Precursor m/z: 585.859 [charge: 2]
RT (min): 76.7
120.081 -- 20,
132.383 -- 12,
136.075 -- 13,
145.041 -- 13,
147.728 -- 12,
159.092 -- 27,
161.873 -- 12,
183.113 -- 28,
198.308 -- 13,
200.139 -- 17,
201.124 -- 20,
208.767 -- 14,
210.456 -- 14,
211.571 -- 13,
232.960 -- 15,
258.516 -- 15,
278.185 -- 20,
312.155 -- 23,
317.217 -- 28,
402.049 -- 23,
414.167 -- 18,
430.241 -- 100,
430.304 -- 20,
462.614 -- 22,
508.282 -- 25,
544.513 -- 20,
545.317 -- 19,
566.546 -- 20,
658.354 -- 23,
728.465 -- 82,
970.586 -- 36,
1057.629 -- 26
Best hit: LSEIANIIGLK - firm
Molecular formula: C53H95N13O16; Intensity explained: 34%; Bonds covered: 5 of 10; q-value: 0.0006; Protein: 4-hydroxy-tetrahydrodipicolinate synthase (dapA, A0A2K8UE41); Taxon: Candidatus Thiodictyon; Measured neutral mass: 1169.703 Da; Order not fixed by the main ion series: E3-I4, A5-I7, G9-K11
Labelled peaks: 317.217 -> y3, 430.304 -> y4, 728.465 -> y7, 970.586 -> y9, 1057.629 -> y10, 201.124 -> b2, 183.113 -> b2-H2O, 312.155 -> b3-H2O

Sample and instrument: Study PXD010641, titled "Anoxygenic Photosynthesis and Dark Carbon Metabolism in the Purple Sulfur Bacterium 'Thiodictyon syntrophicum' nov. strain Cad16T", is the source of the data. The sample analysed here came from Candidatus Thiodictyon syntrophicum str. Cad16. The digesting enzyme was trypsin. Acquisition: HCD on Q Exactive.